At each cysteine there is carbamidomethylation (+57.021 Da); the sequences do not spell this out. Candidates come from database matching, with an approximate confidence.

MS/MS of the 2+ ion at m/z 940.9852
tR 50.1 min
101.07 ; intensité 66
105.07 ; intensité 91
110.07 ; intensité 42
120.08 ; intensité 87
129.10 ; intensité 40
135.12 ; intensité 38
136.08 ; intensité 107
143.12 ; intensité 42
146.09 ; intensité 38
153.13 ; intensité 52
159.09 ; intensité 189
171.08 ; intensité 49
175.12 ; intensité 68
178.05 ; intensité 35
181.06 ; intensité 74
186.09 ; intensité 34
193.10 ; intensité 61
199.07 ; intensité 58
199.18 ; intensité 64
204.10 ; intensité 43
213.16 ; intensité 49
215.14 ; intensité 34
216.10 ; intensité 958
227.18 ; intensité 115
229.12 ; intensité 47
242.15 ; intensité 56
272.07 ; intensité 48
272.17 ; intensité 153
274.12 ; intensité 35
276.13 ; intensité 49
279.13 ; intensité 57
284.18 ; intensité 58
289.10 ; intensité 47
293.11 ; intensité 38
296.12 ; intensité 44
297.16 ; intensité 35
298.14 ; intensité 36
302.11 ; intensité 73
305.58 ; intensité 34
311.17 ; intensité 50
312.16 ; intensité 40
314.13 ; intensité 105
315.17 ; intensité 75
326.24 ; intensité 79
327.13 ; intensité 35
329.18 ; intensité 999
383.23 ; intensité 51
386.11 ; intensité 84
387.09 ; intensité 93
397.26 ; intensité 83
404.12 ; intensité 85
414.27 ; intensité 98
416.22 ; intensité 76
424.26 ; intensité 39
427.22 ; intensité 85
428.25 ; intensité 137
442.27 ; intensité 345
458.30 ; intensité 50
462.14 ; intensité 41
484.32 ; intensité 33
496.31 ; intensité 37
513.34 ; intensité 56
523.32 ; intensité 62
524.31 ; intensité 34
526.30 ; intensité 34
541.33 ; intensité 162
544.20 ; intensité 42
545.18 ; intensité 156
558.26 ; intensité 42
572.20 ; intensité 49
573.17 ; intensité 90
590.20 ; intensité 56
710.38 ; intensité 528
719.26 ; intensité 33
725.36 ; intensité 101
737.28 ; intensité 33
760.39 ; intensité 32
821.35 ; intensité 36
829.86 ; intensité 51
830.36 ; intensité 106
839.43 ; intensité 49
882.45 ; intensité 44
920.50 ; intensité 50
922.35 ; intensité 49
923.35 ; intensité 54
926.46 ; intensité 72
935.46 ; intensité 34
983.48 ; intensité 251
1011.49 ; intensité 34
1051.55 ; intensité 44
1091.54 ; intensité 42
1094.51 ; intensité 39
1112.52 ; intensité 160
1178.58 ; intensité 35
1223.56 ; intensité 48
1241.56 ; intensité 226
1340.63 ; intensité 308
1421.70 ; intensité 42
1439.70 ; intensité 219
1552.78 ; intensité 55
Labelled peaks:
  153.13 y1 +K[Label:13C(6)]
  284.18 y2 +M
  397.26 y3 +L
  526.30 y4 +E
  710.38 y6 +PS
  839.43 y7 +E
  926.46 y8 +S
  983.48 y9 +G
  1112.52 y10 +E
  1241.56 y11 +E
  1340.63 y12 +V
  1439.70 y13 +V
  1552.78 y14 +I
  216.10 b2 +SQ
  329.18 b3 +L
  442.27 b4 +I
  541.33 b5 +V
  135.12 y1-18
  1094.51 y10-18
  1223.56 y11-18
  1421.70 y13-18
  199.07 b2-17
  311.17 b3-18
  312.16 b3-17
  424.26 b4-18
  523.32 b5-18
  524.31 b5-17
  414.27 a4
  513.34 a5
  199.18 internal LI-28
  213.16 internal IV
  227.18 internal LI
  229.12 internal VE
  242.15 internal QL
  296.12 internal SEP-18
  314.13 internal SEP
  326.24 internal LIV
  427.22 internal PSEL
  558.26 internal PSELM
  101.07 imm(Q)
Possible sequences:
  SQLIVVEEGSEPSELMK[Label:13C(6)] (99%)
Modified residues: a heavy SILAC label on K17 | Formula: C74[13C]6H135N19O30S | Calculated monoisotopic mass: 1879.9544 Da | Error: +0.8 ppm | Share of listed intensity explained: 62% | Backbone bonds with an ion: 14 of 16 | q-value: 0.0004 | Residues whose order the peaks leave open: S1-Q2, P12-S13

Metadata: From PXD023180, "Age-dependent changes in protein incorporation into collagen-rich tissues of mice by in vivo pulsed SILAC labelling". The sample originates from Mus musculus. The digesting enzyme was trypsin. Fragmentation type: HCD.